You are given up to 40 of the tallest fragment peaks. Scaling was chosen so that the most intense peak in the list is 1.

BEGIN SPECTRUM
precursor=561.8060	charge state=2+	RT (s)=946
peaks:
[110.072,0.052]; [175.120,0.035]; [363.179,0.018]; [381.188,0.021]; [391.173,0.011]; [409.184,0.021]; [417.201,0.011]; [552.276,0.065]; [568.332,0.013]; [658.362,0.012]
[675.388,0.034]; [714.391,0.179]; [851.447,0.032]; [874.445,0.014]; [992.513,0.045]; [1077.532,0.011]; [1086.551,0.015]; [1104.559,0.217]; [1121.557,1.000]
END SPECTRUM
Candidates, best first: {"QPTDLGAHKR": "60%"}
Neutral mass: 1121.597 Da
Peak annotations: 110.072 H immonium; 175.120 y1; 568.332 y5

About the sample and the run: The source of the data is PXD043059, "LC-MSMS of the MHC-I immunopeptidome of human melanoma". The sample derives from Homo sapiens. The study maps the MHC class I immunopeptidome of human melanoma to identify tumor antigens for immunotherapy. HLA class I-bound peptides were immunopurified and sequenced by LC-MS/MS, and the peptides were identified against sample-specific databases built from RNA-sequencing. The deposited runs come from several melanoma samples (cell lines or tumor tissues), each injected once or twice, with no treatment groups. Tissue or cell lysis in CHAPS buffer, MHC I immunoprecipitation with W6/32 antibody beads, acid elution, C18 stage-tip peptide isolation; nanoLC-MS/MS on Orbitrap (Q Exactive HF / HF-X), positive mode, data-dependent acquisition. Sample conditions: extract: MHC class I immunoprecipitated peptides. Measurement was carried out with no protease digestion.